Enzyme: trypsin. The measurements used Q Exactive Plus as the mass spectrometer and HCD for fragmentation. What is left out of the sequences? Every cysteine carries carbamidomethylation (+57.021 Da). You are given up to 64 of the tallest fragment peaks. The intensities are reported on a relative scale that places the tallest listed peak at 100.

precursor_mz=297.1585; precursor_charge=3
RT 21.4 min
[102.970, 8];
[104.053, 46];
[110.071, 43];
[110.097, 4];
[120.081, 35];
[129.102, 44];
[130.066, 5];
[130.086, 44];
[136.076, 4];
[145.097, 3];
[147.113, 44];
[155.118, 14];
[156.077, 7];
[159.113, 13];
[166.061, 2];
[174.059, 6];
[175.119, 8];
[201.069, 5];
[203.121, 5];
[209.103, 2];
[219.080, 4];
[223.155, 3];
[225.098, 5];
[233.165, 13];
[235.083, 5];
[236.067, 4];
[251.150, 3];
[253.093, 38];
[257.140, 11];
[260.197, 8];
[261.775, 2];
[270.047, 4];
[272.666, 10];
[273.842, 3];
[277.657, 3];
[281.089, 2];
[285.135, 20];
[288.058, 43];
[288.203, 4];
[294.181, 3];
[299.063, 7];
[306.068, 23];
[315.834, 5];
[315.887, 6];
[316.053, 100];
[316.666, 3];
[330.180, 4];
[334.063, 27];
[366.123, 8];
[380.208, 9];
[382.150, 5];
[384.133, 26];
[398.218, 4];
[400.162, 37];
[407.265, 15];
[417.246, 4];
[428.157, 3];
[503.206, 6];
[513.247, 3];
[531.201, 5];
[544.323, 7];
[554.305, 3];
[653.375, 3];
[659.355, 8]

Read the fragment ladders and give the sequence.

Precursor neutral mass is 888.454 Da (m/z 297.1585, charge state 3+).

The y series goes from the C-terminus, and its starting value is water plus a proton (19.018):
y1 147.113: +128.095 = K
y2 260.197: +113.084 = L/I
y3 407.265: +147.068 = F
y4 544.323: +137.058 = H
y5 659.355: +115.032 = D
From the last y ion to the intact peptide (MH+): 230.11 = a gap that may be E + T, or M + V (this step gives no order)

Partial sequence: <230.11>DHFLK. L = Leu or Ile.

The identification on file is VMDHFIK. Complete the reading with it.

VM weighs 230.109, for the gap of 230.11.
Calculated mass 888.453 Da; observed 888.454 Da.

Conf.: 0.98
Fragment assignments: 104.053 -> immonium M; 110.071 -> immonium H; 120.081 -> immonium F; 129.102 -> y1-H2O; 130.086 -> y1-NH3; 147.113 -> y1; 203.121 -> a2; 260.197 -> y2; 272.666 -> y4(2+); 330.180 -> y5(2+); 384.133 -> MDH internal; 398.218 -> HFI internal; 400.162 -> DHF internal; 407.265 -> y3; 513.247 -> DHFI internal; 531.201 -> MDHF internal; 544.323 -> y4; 659.355 -> y5